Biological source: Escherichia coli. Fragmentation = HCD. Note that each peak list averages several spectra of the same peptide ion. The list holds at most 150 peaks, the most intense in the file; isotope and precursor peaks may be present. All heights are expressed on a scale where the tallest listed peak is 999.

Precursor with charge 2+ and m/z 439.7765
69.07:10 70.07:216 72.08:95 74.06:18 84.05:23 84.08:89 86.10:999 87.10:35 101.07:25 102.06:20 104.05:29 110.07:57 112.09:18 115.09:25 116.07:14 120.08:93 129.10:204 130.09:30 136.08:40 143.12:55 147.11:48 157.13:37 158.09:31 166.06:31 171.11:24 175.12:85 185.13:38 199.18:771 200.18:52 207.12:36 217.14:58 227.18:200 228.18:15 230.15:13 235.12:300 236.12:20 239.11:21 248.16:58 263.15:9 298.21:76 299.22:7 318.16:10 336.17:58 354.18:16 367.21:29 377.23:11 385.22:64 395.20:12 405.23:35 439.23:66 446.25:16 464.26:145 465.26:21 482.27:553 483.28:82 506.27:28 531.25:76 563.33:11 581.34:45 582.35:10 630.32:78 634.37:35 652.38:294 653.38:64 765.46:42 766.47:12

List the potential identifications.
LIAVPHTK (prob. 99%)

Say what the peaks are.
70.07 [imm P], 72.08 [imm V], 74.06 [imm T], 84.08 [imm K-NH3], 86.10 [imm L/I], 87.10 [imm L/I M+1], 110.07 [imm H], 129.10 [y1-H2O], 130.09 [y1-NH3], 143.12 [int AV-CO], 147.11 [y1], 157.13 [int IA-CO], 171.11 [int AV], 185.13 [int IA], 199.18 [a2], 200.18 [a2 M+1], 207.12 [int PH-CO], 227.18 [b2], 228.18 [b2 M+1], 230.15 [y2-H2O], 235.12 [int PH], 236.12 [int PH M+1], 239.11 [int HT], 248.16 [y2], 298.21 [b3], 299.22 [b3 M+1], 318.16 [int PHT-H2O], 336.17 [int PHT], 367.21 [y3-H2O], 385.22 [y3], 405.23 [int AVPH], 464.26 [y4-H2O], 465.26 [y4-H2O M+1], 482.27 [y4], 483.28 [y4 M+1], 563.33 [y5-H2O], 581.34 [y5], 582.35 [y5 M+1], 634.37 [y6-H2O], 652.38 [y6], 653.38 [y6 M+1], 765.46 [y7], 766.47 [y7 M+1]